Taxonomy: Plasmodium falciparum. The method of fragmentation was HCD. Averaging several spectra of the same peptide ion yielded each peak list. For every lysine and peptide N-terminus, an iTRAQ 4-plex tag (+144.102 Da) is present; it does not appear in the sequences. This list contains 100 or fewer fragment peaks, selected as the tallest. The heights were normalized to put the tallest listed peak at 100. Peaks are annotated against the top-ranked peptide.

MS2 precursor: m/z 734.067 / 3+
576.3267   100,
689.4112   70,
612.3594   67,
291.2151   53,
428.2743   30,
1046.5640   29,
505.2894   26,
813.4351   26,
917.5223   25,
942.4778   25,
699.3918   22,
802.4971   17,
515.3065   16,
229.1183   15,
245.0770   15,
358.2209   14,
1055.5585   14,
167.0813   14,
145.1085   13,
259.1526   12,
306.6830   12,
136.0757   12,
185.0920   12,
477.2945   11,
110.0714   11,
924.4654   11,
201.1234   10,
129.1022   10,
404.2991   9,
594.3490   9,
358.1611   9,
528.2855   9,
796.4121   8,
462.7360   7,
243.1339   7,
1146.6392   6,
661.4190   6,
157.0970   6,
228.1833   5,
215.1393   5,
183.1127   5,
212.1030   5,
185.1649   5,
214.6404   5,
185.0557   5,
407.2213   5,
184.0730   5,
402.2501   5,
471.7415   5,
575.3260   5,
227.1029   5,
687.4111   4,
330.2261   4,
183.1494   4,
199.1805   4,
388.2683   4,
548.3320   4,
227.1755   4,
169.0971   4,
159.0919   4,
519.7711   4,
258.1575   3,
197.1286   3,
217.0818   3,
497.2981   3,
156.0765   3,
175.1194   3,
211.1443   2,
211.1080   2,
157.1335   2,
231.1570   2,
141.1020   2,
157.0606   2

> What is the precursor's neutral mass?
With 1.00728 as the proton mass, (m/z − 1.00728) × 3 = 2199.179 Da.

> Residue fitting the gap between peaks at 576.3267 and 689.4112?
Gap: 113.0845 | Match: leucine or isoleucine (L/I) | Residue mass: 113.0841

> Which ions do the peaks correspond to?
291.2151  y1 +K
428.2743  y2 +H
214.6404  y2^2
515.3065  y3 +S
258.1575  y3^2
612.3594  y4 +P
306.6830  y4^2
699.3918  y5 +S
813.4351  y6 +N
407.2213  y6^2
942.4778  y7 +E
471.7415  y7^2
1055.5585  y8 +I
528.2855  y8^2
259.1526  b1 +N
358.2209  b2 +V
505.2894  b3 +F
576.3267  b4 +A
689.4112  b5 +I
802.4971  b6 +I
917.5223  b7 +D
1046.5640  b8 +E
497.2981  y3-H2O
594.3490  y4-H2O
796.4121  y6-NH3
924.4654  y7-H2O
462.7360  y7-H2O^2
519.7711  y8-NH3^2
231.1570  a1
330.2261  a2
477.2945  a3
548.3320  a4
661.4190  a5
157.0970  SP-CO internal
167.0813  SP-H2O internal
185.0920  SP internal
199.1805  II-CO internal
201.1234  ID-CO internal
215.1393  IE-CO internal
217.0818  DE-CO internal
227.1755  II internal
229.1183  ID internal
243.1339  IE internal
245.0770  DE internal
358.1611  IDE internal
110.0714  immonium H
145.1085  tag ion

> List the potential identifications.
NVFAIIDEVIENSPSHK
Confidence: near certain
Not ruled out: none

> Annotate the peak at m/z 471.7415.
The signal at m/z 471.7415 is annotated y7^2: the last 7 residues (ENSPSHK), charge 2+.

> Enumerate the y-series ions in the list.
y1, y2, y3, y4, y5, y6, y7 and y8.